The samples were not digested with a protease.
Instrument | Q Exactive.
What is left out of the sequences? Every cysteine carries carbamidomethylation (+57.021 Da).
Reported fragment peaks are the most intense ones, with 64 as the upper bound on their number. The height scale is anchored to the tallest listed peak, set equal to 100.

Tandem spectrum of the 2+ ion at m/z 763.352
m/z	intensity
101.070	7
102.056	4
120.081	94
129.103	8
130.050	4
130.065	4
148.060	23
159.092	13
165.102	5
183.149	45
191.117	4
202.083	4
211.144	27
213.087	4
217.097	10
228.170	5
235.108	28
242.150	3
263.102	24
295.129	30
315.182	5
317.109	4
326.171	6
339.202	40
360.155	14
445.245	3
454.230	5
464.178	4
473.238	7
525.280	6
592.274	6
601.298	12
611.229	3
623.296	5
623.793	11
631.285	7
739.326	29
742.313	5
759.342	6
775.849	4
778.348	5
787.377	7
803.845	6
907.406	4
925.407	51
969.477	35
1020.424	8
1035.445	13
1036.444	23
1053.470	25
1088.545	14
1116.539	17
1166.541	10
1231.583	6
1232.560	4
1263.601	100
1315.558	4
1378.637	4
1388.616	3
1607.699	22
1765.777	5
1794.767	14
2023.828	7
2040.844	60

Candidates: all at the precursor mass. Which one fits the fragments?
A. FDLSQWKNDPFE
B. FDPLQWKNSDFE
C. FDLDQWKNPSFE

Select B (FDPLQWKNSDFE). Match counts for b and y ions: 6 for A, 16 for B and 6 for C.

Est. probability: 99%
Assignments: imm. Q = 101.070; imm. E = 102.056; imm. F = 120.081; y1-H2O = 130.050; y1 = 148.060; imm. W = 159.092; internal PL-CO = 183.149; internal NS = 202.083; internal PL = 211.144; internal DP = 213.087; a2 = 235.108; internal LQ = 242.150; b2 = 263.102; y2 = 295.129; internal WK = 315.182; internal NSD = 317.109; internal DPL = 326.171; internal PLQ = 339.202; b3 = 360.155; a4 = 445.245; internal DPLQ = 454.230; internal NSDF = 464.178; b4 = 473.238; internal PLQW = 525.280; b5 = 601.298; y5 = 611.229; y10-H2O 2+ = 623.296; y10-NH3 2+ = 623.793; y6 = 739.326; b6 = 787.377; y7 = 925.407; y8-H2O = 1035.445; y8-NH3 = 1036.444; y8 = 1053.470; a9 = 1088.545; b9 = 1116.539; y9 = 1166.541; b10 = 1231.583; y10 = 1263.601; b11 = 1378.637